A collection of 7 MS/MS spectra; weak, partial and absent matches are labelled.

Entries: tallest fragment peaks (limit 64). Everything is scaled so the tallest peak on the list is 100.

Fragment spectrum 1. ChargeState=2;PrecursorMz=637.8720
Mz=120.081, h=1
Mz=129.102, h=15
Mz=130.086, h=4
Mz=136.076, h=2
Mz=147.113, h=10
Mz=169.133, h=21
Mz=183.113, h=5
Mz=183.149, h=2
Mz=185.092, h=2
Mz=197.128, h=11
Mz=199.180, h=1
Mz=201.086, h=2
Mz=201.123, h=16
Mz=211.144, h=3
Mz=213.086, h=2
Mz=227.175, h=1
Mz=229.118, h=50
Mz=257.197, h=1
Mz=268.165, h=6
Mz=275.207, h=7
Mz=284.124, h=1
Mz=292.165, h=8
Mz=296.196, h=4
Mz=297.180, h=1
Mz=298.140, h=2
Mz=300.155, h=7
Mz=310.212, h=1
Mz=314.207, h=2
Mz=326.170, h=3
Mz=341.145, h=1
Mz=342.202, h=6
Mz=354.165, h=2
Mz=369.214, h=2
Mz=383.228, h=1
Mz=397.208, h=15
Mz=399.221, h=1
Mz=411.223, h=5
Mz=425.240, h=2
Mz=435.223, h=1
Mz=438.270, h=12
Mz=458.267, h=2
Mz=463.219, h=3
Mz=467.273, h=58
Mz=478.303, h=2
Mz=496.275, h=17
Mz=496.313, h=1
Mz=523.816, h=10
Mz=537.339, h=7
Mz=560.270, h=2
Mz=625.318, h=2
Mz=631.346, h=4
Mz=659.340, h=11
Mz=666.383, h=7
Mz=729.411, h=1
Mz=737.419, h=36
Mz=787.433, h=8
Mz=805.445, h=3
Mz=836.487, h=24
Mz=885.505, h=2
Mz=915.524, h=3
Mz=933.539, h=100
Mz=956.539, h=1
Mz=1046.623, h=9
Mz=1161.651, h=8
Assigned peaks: y1-18 129.102; y1-17 130.086; imm Y 136.076; y1 147.113; PV-28 internal 169.133; LP-28 internal 183.149; PV internal 197.128; AE internal 201.086; a2 201.123; LP internal 211.144; b2 229.118; y2-18 257.197; PVA internal 268.165; y2 275.207; YK internal 292.165; VAE internal 300.155; LPV internal 310.212; a3 314.207; DLP internal 326.170; b3 342.202; y6^2 369.214; PVAE internal 397.208; VAEV internal 399.221; DLPV internal 425.240; y3 438.270; y8-18^2 458.267; AEVY internal 463.219; y8^2 467.273; PVAEV internal 496.275; y9^2 523.816; y4 537.339; PVAEVY internal 659.340; y5 666.383; y6 737.419; y7 836.487; y8-18 915.524; y8 933.539; y9 1046.623; y10 1161.651
ID: LDLPVAEVYKK (99%)

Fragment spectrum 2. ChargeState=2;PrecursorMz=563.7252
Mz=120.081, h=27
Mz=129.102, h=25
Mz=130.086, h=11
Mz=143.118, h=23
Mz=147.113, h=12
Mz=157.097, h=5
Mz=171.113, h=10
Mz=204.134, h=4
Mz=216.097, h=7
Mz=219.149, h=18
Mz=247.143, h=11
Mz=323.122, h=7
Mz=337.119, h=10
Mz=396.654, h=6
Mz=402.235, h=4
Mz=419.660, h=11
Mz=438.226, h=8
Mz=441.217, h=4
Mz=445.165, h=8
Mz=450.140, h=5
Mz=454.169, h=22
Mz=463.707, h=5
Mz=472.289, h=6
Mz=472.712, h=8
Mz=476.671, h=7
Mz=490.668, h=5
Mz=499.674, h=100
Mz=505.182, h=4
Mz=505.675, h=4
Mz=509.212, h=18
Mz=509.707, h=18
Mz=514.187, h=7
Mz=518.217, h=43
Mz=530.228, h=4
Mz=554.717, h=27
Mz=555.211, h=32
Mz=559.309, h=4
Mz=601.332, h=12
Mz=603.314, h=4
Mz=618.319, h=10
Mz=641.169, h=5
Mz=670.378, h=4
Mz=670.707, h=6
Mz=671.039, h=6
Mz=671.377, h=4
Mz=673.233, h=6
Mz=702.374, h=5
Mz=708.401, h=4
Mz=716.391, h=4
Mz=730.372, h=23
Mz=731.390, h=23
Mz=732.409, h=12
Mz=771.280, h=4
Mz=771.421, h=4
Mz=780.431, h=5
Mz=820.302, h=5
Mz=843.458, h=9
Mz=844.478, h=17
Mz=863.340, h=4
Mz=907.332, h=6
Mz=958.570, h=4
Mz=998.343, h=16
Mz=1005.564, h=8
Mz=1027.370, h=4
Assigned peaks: imm F 120.081; y1-18 129.102; y1-17 130.086; y1 147.113; a2 219.149; b2 247.143; y7-18^2 505.182; y7-17^2 505.675; y7^2 514.187; precursor-18^2 554.717; precursor-17^2 555.211; b5 673.233; b6 820.302; y7 1027.370
ID: VFLDC[Carbamidomethyl]FC[Carbamidomethyl]K + a potassium ion in place of a proton (+37.956 Da) (site open) (45%)

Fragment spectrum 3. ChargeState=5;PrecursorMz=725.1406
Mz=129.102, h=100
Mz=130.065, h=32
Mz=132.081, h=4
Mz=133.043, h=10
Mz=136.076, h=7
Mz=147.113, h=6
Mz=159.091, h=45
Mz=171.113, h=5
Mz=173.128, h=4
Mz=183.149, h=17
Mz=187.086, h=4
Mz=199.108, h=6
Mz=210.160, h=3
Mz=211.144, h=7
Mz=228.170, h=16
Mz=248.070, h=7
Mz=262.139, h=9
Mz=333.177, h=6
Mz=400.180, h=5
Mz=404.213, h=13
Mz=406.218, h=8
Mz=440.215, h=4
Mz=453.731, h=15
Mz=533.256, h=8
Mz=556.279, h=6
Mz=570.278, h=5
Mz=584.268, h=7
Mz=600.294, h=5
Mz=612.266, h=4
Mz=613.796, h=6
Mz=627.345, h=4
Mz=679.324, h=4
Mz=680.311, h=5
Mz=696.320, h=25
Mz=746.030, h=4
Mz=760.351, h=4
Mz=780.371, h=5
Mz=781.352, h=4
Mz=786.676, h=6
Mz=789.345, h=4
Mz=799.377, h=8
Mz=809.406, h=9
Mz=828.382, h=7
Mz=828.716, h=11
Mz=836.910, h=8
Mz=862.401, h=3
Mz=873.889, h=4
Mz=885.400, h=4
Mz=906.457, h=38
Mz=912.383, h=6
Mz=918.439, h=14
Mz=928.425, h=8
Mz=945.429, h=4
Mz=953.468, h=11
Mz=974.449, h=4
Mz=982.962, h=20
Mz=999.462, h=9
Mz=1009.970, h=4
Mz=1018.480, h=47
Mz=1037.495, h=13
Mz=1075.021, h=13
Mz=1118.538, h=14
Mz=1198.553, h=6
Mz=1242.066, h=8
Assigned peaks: y1-18 129.102; imm C(cam) 133.043; imm Y 136.076; y1 147.113; imm W 159.091; PT-28 internal 171.113; PT internal 199.108; b2-18 210.160; b2-17 211.144; b2 228.170; SC[Carbamidomethyl] internal 248.070; y2 262.139; y3 333.177; PTSN internal 400.180; y4 404.213; b9-17^2 440.215; y8^2 453.731; y5 533.256; b11^2 570.278; PTSNT[Dehydrated]E internal 612.266; b12^2 613.796; b6 627.345; y17^3 679.324; y6 696.320; y19^3 746.030; y13^2 780.371; y20^3 799.377; y7 809.406; y21^3 828.382; y21^3 iso1 828.716; y14^2 836.910; b23^3 862.401; b17-17^2 885.400; y8 906.457; y15^2 918.439; y24^3 928.425; b10 953.468; y16-17^2 974.449; y16^2 982.962; y17-17^2 1009.970; y17^2 1018.480; y9 1037.495; y18^2 1075.021; y19^2 1118.538; y20^2 1198.553; y21^2 1242.066
ID: KVPTSNT[Dehydrated]EGGWSC[Carbamidomethyl]SLAEYIRHNDMPIYEAADK (55%); alternatively KVPTSNTE[Dehydrated]GGWSC[Carbamidomethyl]SLAEYIRHNDMPIYEAADK (25%)
Positional isomers that this scan does not fully resolve.

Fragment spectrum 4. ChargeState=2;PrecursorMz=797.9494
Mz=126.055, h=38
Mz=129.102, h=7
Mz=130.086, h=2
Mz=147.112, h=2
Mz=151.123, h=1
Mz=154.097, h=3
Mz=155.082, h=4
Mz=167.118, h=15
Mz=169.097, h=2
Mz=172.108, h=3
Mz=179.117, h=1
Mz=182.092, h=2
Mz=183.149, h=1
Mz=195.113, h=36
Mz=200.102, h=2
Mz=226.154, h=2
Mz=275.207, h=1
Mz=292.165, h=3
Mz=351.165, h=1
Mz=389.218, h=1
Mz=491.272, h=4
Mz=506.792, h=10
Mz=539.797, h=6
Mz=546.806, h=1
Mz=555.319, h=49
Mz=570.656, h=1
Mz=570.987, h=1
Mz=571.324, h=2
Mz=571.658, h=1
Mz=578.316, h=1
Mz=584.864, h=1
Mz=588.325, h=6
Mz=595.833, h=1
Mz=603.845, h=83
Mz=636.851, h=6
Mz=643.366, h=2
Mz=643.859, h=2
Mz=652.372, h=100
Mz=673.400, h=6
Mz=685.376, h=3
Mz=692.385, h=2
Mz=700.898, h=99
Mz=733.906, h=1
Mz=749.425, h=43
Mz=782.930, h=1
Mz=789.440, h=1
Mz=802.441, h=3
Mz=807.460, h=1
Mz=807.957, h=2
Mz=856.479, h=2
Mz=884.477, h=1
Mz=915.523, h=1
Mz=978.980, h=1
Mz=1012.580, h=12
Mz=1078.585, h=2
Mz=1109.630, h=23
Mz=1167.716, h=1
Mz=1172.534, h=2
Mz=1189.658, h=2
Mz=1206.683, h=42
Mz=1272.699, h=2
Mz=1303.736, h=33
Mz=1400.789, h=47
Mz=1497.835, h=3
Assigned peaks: y1-18 129.102; y1-17 130.086; y1 147.112; a2 167.118; b2 195.113; b3 292.165; b4 389.218; y9^2 506.792; y10-17^2 546.806; y10^2 555.319; y11^2 603.845; y12-18^2 643.366; y12-17^2 643.859; y12^2 652.372; y6 673.400; y13-17^2 692.385; y13^2 700.898; y14^2 749.425; precursor-17^2 789.440; y7 802.441; y8 915.523; y9 1012.580; y10 1109.630; y11-17 1189.658; y11 1206.683; y12 1303.736; y13 1400.789; y14 1497.835
ID: PPPPPPPLESSPRVK (99%)

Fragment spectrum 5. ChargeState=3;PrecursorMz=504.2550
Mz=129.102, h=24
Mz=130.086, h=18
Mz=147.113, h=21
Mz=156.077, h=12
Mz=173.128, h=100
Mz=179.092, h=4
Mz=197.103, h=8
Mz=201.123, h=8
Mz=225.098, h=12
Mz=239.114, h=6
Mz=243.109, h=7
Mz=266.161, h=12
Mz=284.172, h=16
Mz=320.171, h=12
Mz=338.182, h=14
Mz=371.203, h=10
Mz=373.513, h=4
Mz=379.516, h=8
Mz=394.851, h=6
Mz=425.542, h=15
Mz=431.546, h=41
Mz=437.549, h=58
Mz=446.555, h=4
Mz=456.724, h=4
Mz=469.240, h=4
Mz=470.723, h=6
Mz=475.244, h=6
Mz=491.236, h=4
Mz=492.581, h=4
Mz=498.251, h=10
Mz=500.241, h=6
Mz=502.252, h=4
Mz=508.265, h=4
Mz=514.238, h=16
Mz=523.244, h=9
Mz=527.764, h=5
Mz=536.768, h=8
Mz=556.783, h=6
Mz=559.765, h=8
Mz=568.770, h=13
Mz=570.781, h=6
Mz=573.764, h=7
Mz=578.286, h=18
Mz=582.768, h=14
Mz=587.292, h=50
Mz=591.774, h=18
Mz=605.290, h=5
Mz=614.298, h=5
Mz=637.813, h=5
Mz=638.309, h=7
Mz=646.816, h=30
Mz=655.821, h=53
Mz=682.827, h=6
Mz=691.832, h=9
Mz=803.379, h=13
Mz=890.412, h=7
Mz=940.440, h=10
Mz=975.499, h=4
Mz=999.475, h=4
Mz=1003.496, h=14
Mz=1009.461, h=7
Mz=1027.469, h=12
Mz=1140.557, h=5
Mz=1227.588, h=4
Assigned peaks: y1-18 129.102; y1-17 130.086; y1 147.113; a2 173.128; HS-28 internal 197.103; b2 201.123; HS internal 225.098; HT internal 239.114; y2-18 266.161; y2 284.172; b3-18 320.171; b3 338.182; y3 371.203; y11^3 437.549; y12^3 475.244; y4-17 491.236; precursor-18^3 498.251; b9^2 502.252; y4 508.265; y9-18^2 527.764; y9^2 536.768; b10^2 570.781; y10-18^2 578.286; y10^2 587.292; b11-18^2 605.290; b11^2 614.298; y11-18^2 646.816; y11^2 655.821; b12^2 682.827; a9 975.499; b9 1003.496; b10 1140.557; b11 1227.588
ID: SLHTSRSAYHSHK (99%)

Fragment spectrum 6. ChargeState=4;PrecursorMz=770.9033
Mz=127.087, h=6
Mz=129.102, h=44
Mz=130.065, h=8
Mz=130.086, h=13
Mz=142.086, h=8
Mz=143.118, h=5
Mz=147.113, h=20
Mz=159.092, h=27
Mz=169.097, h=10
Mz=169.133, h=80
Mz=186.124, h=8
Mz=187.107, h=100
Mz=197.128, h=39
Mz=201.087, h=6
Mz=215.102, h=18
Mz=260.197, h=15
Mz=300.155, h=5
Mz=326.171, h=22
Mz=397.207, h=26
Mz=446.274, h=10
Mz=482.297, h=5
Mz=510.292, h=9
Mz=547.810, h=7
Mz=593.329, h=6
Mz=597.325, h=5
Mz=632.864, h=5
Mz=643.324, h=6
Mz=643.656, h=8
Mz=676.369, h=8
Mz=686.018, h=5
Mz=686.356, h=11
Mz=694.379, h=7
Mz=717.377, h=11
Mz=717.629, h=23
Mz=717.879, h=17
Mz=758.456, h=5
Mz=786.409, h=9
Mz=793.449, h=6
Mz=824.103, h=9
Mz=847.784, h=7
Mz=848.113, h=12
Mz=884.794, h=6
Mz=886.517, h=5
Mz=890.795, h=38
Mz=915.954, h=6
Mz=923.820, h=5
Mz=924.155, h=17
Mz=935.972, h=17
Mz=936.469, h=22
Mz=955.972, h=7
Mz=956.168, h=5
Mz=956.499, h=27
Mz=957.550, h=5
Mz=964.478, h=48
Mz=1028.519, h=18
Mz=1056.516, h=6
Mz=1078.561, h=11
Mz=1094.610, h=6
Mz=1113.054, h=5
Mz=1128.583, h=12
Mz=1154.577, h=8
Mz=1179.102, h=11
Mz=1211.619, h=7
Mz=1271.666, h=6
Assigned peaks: y1-18 129.102; y1-17 130.086; y1 147.113; imm W 159.092; VP-28 internal 169.133; a2 187.107; VP internal 197.128; EA internal 201.087; b2 215.102; y2 260.197; E[Carbamidomethyl]I internal 300.155; PVE internal 326.171; PVEA internal 397.207; y3 446.274; PVEAL internal 510.292; y9^2 547.810; y15^3 643.324; y15^3 iso1 643.656; y16^3 686.018; y16^3 iso1 686.356; y24^4 717.377; y24^4 iso1 717.629; y24^4 iso2 717.879; y6 758.456; y19^3 786.409; y20^3 824.103; y21^3 847.784; y21^3 iso1 848.113; y7 886.517; y22^3 890.795; y14^2 915.954; y23^3 923.820; y15-17^2 955.972; y24^3 956.168; y8 957.550; y15^2 964.478; y16^2 1028.519; y9 1094.610; y18^2 1128.583; y19^2 1179.102
ID: DVPVEALTTVKPYC[Carbamidomethyl]NE[Carbamidomethyl]IHAQAQLWLK (60%); alternatively DVPVEALTTVKPYC[Carbamidomethyl]NEIH[Carbamidomethyl]AQAQLWLK (5%)
Positional isomers that this scan does not fully resolve.

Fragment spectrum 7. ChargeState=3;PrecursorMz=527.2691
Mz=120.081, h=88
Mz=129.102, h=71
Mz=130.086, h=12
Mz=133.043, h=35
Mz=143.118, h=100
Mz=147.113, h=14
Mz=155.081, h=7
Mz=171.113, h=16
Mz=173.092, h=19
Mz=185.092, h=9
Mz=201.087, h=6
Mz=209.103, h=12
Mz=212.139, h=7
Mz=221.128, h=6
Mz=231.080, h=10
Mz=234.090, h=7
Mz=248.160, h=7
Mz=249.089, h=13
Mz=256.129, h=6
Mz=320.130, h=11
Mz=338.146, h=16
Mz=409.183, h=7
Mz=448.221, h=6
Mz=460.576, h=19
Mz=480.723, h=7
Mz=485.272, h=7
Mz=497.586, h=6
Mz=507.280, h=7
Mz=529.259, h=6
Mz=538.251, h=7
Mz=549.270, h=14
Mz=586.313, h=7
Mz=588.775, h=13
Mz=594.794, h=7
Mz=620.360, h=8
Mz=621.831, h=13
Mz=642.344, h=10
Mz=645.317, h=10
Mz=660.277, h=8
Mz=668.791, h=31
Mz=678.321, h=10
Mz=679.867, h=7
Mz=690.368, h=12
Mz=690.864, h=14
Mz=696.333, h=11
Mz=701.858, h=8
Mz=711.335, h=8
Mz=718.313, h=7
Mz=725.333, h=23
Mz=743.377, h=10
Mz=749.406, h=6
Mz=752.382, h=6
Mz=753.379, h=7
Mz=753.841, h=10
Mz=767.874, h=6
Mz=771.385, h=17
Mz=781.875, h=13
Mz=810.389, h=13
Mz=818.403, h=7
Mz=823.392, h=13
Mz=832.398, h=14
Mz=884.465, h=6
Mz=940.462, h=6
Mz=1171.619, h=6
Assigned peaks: y1-18 129.102; y1-17 130.086; y1 147.113; a2 173.092; b2 201.087; y2 248.160; b3 338.146; b4 409.183; y13^3 460.576; b9^2 480.723; y5 507.280; y11^2 586.313; y6 620.360; y12^2 621.831; b7-18 678.321; b7 696.333; y7-18 753.379; y7 771.385; y8 884.465; y11 1171.619
ID: AEHASSLLELASTTK, carrying a sodium ion in place of a proton (+21.982 Da) at an undetermined site (90%)

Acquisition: Protease used: trypsin. Run on Orbitrap Exploris 480, fragmented with HCD.